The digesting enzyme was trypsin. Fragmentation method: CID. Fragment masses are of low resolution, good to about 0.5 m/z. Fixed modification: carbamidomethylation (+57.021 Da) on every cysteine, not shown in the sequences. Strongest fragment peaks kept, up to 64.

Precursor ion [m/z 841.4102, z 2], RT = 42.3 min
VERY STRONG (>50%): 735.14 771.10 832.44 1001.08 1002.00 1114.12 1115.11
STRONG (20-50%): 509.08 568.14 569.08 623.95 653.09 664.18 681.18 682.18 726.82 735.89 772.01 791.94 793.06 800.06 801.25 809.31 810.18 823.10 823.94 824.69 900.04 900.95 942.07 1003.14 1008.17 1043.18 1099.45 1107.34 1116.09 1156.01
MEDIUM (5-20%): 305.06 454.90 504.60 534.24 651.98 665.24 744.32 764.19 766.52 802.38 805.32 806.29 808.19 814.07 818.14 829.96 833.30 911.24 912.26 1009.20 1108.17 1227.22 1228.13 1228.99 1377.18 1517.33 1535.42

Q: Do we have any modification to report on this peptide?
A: Yes: oxidation on M9 and oxidation on M12.

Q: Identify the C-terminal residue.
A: K, lysine.

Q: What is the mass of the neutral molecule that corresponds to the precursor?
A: By the relation M = (m/z − 1.00728) × 2, M is 1680.806 Da.

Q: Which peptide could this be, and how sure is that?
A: VLNQLLTEM[+15.9949]DGM[+15.9949]SAK
ID confidence: very strong, 99%

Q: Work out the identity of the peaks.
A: y3 at 305.06, b4 at 454.90, y5 at 509.08, b5 at 568.14, b5 M+1 at 569.08, y6 at 623.95, a6 at 653.09, b6-NH3 at 664.18, b6 at 681.18, b6 M+1 at 682.18, y13²⁺ at 735.14, b7-H2O at 764.19, y7 at 771.10, y7 M+1 at 772.01, y14²⁺ at 791.94, prec-H2O²⁺ at 832.44, y8 at 900.04, y8 M+1 at 900.95, b8 at 911.24, y9 at 1001.08, y9 M+1 at 1002.00, y10 at 1114.12, y10 M+1 at 1115.11, y11 at 1227.22, b14-H2O at 1517.33, b14 at 1535.42

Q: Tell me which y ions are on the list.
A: y3, y5, y6, y7, y8, y9, y10, y11, y13 and y14.

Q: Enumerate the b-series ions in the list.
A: b4, b5, b6, b8 and b14.